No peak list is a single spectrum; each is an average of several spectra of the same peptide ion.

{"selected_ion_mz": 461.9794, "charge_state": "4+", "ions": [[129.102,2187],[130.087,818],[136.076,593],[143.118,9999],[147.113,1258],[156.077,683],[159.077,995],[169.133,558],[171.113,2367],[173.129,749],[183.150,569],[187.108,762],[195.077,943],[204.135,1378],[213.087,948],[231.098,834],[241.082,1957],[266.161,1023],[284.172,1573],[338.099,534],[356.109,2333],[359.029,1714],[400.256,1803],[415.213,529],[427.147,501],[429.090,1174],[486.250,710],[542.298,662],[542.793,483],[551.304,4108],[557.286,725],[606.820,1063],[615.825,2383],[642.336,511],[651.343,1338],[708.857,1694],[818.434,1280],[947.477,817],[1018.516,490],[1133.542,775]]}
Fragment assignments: y1 +K = 147.11 | y2 +H = 284.17 | y3 +M = 415.21 | y4 +A = 486.25 | y5 +A = 557.29 | y10^2+ = 551.30 | y11^2+ +E = 615.83 | y12^2+ +A = 651.34 | y13^2+ +D = 708.86 | b2 +GL = 171.11 | y1-H2O = 129.10 | y1-NH3 = 130.09 | y2-H2O = 266.16 | y10-NH3^2+ = 542.79 | y11-H2O^2+ = 606.82 | y12-H2O^2+ = 642.34 | a2 = 143.12
Match: GLEEDAEGLRAFAAMHK
Probability correct: 99%
Modified residues: none
Monoisotopic mass: 1843.8887 Da
Protein: Aspartate aminotransferase (aspC, P00509)
Stretches of unproven order: G1-L2, G8-F12

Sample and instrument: organism=Escherichia coli. Ion dissociation was performed by HCD.